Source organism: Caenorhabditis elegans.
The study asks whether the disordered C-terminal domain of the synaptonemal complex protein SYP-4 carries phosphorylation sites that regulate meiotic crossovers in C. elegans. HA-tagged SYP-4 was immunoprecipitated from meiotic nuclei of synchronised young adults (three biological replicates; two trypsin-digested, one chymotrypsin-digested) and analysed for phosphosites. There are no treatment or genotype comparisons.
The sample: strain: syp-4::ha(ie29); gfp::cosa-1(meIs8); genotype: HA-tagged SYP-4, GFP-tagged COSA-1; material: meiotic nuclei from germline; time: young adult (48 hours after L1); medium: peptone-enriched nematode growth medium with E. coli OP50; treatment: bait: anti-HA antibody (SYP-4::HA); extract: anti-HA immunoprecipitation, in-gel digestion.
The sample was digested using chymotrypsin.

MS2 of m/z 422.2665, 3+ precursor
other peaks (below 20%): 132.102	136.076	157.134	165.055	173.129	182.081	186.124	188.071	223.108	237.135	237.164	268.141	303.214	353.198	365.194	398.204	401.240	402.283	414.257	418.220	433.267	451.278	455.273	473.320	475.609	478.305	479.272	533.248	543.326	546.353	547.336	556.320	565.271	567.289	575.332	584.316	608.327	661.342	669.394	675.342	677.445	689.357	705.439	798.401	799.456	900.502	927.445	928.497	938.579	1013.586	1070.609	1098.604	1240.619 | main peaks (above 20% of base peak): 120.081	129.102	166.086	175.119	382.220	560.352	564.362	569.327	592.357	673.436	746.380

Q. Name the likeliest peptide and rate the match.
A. QRPPLISAVKR
Certainty: 99%

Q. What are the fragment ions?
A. 175.119 = y1 | 237.164 = y4 2+ | 268.141 = b2-NH3 | 303.214 = y2 | 365.194 = b3-NH3 | 382.220 = b3 | 402.283 = y3 | 451.278 = a4 | 473.320 = y4 | 479.272 = b4 | 543.326 = y5-NH3 | 560.352 = y5 | 564.362 = a5 | 575.332 = b5-NH3 | 592.357 = b5 | 673.436 = y6 | 677.445 = a6 | 705.439 = b6